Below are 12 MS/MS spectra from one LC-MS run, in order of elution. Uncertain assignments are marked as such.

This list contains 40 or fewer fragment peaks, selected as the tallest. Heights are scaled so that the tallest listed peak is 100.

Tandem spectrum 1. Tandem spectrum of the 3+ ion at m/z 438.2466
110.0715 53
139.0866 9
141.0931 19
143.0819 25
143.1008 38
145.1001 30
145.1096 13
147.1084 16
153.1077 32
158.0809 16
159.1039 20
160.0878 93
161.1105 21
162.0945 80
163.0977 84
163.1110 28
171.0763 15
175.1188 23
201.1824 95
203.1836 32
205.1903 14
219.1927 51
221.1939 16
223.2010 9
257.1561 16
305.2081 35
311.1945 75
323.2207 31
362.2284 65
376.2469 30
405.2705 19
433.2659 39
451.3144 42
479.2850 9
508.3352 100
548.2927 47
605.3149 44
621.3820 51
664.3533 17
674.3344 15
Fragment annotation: 451.3144 = y(1) | 508.3352 = y(2) | 621.3820 = y(3) | 311.1945 = y(3)^2 | 362.2284 = b(1) | 433.2659 = b(2) | 548.2927 = b(3) | 605.3149 = b(4) | 674.3344 = b(5)-H2O | 405.2705 = a(2) | 305.2081 = intact tag
Proposed sequence: (+304.21)-GADGSP(+15.99)GK(+304.21), probability 90%

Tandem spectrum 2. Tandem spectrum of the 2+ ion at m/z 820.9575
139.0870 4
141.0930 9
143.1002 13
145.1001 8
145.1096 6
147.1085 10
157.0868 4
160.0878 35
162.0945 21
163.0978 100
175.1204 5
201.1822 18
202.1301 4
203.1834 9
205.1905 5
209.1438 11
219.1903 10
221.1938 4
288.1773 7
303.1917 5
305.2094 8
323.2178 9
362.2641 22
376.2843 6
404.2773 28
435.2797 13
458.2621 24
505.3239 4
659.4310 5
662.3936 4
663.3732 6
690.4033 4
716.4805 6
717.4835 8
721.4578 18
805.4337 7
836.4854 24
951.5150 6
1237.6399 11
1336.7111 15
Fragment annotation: 175.1204 = y(1) | 721.4578 = y(3) | 836.4854 = y(4) | 951.5150 = y(5) | 1237.6399 = y(8) | 404.2773 = b(1) | 505.3239 = b(2) | 690.4033 = b(4) | 805.4337 = b(5) | 376.2843 = a(1) | 305.2094 = intact tag
Proposed sequence: (+304.21)-VTANN(+0.98)DK(+304.21)NR, probability 99%

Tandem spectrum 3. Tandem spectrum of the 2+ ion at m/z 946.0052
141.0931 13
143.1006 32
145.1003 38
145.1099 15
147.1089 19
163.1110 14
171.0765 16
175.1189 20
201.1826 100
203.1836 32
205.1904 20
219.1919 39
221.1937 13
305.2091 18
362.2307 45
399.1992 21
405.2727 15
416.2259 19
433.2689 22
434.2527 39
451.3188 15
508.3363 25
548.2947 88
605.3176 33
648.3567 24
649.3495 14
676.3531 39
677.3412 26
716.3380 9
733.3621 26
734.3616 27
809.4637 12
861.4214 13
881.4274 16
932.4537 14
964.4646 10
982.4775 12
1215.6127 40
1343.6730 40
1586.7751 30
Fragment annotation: 451.3188 = y(1) | 508.3363 = y(2) | 809.4637 = y(5) | 434.2527 = b(1) | 548.2947 = b(2) | 677.3412 = b(3) | 734.3616 = b(4) | 881.4274 = b(5) | 982.4775 = b(6) | 716.3380 = b(4)-H2O | 964.4646 = b(6)-H2O | 649.3495 = a(3) | 305.2091 = intact tag
Proposed sequence: (+304.21)-ENEGFTVTAEGK(+304.21) at M+1, probability 99%

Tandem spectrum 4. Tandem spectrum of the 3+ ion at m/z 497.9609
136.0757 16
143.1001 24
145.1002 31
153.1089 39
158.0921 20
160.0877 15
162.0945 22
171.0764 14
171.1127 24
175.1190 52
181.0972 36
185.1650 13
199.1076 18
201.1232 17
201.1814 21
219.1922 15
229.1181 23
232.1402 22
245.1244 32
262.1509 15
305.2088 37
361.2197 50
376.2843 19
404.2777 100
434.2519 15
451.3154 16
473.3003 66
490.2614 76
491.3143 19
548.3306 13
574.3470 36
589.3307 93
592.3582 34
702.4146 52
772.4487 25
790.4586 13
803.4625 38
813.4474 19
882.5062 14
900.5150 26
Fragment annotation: 175.1190 = y(1) | 262.1509 = y(2) | 361.2197 = y(3) | 490.2614 = y(4) | 589.3307 = y(5) | 702.4146 = y(6) | 803.4625 = y(7) | 900.5150 = y(8) | 404.2777 = b(1) | 491.3143 = b(2) | 592.3582 = b(3) | 790.4586 = b(5) | 158.0921 = y(1)-NH3 | 245.1244 = y(2)-NH3 | 882.5062 = y(8)-H2O | 473.3003 = b(2)-H2O | 574.3470 = b(3)-H2O | 772.4487 = b(5)-H2O | 376.2843 = a(1) | 171.1127 = TP-CO internal | 181.0972 = TP-H2O internal | 199.1076 = TP internal | 201.1232 = VE-CO internal | 229.1181 = VE internal
Proposed sequence: (+304.21)-VSTPTLVEVSR, probability 99%

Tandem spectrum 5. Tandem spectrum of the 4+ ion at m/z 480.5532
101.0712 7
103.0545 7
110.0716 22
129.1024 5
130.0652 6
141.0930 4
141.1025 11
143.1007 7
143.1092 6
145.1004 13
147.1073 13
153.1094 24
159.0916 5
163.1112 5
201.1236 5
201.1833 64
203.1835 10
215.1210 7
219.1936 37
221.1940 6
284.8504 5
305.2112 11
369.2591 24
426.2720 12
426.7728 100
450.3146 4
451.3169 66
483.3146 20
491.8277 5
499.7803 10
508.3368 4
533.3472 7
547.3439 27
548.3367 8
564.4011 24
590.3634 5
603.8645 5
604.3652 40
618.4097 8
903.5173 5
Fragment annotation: 451.3169 = y(1) | 564.4011 = y(2) | 369.2591 = b(1)^2 | 426.7728 = b(2)^2 | 483.3146 = b(3)^2 | 547.3439 = b(4)^2 | 604.3652 = b(5)^2 | 101.0712 = imm(Q) | 305.2112 = intact tag
Proposed sequence: (+304.21)-K(+304.21)DLQNFLK(+304.21) at M+1, probability 99%

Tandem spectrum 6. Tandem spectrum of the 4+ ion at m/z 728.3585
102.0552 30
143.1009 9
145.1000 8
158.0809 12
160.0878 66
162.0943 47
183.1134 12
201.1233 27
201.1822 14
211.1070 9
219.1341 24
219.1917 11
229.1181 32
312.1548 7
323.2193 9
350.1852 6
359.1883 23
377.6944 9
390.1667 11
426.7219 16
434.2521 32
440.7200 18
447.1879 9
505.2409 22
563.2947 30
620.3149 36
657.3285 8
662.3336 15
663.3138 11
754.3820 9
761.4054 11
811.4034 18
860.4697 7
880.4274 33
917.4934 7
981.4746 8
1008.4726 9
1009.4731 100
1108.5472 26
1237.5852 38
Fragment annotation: 434.2521 = b(1) | 563.2947 = b(2) | 620.3149 = b(3) | 880.4274 = b(5) | 1009.4731 = b(6) | 1108.5472 = b(7) | 1237.5852 = b(8) | 981.4746 = a(6) | 390.1667 = PYE internal | 447.1879 = EGPY internal | 102.0552 = imm(E)
Proposed sequence: (+304.21)-EEGPYEVEVTYDGVPVPGSPFPLE, probability 90%

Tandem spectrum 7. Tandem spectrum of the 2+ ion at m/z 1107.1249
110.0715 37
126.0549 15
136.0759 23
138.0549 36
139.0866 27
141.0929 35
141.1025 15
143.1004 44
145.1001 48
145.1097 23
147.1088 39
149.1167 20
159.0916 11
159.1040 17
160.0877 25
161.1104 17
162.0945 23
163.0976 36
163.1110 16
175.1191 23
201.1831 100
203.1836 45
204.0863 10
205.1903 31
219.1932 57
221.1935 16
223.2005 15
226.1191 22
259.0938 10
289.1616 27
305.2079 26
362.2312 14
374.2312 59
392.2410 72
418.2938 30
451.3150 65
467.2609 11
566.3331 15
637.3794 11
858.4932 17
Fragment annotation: 451.3150 = y(1) | 637.3794 = y(3) | 392.2410 = b(1) | 858.4932 = b(6) | 136.0759 = imm(Y)
Proposed sequence: (+304.21)-SPAGLQVLNDYLADK(+304.21) at M+1, probability 35%; or (+304.21)-EDK(+304.21)AC(+57.02)SRIVGALER at M+1, probability 20%; or something else, probability 45%

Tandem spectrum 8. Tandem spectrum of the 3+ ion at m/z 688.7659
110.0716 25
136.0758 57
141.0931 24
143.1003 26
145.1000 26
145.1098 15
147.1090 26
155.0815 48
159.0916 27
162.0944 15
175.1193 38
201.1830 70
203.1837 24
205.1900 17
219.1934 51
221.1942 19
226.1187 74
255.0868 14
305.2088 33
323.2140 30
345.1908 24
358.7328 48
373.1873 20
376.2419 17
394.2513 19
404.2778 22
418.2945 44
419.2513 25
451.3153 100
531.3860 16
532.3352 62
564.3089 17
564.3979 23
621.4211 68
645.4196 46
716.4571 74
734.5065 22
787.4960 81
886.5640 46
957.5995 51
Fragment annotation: 451.3153 = y(1) | 564.3979 = y(2) | 621.4211 = y(3) | 734.5065 = y(4) | 419.2513 = b(1) | 532.3352 = b(2) | 645.4196 = b(3) | 716.4571 = b(4) | 787.4960 = b(5) | 886.5640 = b(6) | 957.5995 = b(7) | 155.0815 = PG internal | 226.1187 = APG internal | 373.1873 = PGAF internal | 305.2088 = intact tag
Proposed sequence: (+304.21)-NLIAAVAPGAFLGLK(+304.21) at M+1, probability 99%

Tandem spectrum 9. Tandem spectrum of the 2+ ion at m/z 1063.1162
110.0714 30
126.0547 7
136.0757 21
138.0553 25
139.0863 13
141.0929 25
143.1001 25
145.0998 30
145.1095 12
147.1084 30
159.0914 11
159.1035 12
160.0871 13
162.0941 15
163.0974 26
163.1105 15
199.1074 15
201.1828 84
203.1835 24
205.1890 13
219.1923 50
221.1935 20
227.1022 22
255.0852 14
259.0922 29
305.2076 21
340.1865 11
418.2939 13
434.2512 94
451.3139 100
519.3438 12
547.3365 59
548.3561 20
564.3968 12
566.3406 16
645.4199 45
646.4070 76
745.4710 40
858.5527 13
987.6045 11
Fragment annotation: 451.3139 = y(1) | 566.3406 = y(2) | 434.2512 = b(1) | 547.3365 = b(2) | 646.4070 = b(3) | 745.4710 = b(4) | 858.5527 = b(5) | 987.6045 = b(6) | 519.3438 = a(2) | 305.2076 = intact tag
Proposed sequence: (+304.21)-EIVVLETLEDIDK(+304.21) at M+1, probability 99%

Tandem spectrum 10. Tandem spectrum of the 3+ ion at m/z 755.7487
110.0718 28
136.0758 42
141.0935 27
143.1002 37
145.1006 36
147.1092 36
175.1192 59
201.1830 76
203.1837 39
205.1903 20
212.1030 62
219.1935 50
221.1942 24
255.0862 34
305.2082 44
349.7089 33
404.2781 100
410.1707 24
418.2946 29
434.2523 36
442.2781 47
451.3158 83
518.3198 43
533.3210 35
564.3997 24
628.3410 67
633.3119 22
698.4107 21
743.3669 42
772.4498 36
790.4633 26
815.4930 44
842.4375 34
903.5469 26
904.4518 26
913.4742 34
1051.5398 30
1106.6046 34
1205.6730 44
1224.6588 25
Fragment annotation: 175.1192 = y(1) | 633.3119 = y(5) | 904.4518 = y(8) | 1051.5398 = y(9) | 434.2523 = b(1) | 533.3210 = b(2) | 790.4633 = b(5) | 903.5469 = b(6) | 772.4498 = b(5)-H2O
Proposed sequence: (+304.21)-EVLGSLPNVFSALC(+57.02)LNAR at M+1, probability 85%; or something else, probability 15%

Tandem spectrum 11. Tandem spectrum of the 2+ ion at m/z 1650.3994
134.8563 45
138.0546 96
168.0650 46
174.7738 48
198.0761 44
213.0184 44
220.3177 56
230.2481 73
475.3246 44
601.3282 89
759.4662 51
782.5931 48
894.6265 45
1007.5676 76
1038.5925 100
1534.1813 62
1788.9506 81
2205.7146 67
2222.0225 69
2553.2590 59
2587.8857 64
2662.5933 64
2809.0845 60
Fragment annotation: 601.3282 = y(5) | 1038.5925 = y(9) | 1788.9506 = y(16) | 759.4662 = b(4) | 1007.5676 = b(6)
Proposed sequence: (+304.21)-LNNLTFLYLDHNALESVPLNLPESLR, probability 60%; or something else, probability 40%

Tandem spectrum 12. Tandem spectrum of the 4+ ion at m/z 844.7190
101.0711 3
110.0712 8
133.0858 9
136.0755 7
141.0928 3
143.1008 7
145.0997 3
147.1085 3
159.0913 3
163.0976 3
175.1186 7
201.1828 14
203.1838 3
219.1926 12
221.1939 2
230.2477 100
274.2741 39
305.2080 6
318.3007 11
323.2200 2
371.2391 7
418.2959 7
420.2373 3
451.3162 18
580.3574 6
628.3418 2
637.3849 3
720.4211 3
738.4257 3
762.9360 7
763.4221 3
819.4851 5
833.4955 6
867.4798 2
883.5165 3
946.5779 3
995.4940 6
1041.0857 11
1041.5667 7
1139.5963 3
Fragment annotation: 451.3162 = y(1) | 580.3574 = y(2) | 637.3849 = y(3) | 738.4257 = y(4) | 867.4798 = y(5) | 763.4221 = b(4) | 762.9360 = b(8)^2 | 819.4851 = b(9)^2 | 883.5165 = b(10)^2 | 1041.0857 = b(13)^2 | 720.4211 = y(4)-H2O | 101.0711 = imm(Q)
Proposed sequence: (+304.21)-SEEIK(+304.21)DTILQTVDLVSQETGEK(+304.21) at M+1, probability 85%; or something else, probability 15%

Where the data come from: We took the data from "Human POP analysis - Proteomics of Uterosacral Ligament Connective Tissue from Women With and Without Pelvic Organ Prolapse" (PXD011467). Sample from Homo sapiens. The study looks for proteins that differ in uterosacral ligament connective tissue between women with pelvic organ prolapse and control women. Tissue from four prolapse patients and four controls was labelled with iTRAQ, and the labelled samples were pooled and analysed together; candidates were checked by western blot. Proteolysis: trypsin. Tandem mass spectra were obtained on Q Exactive.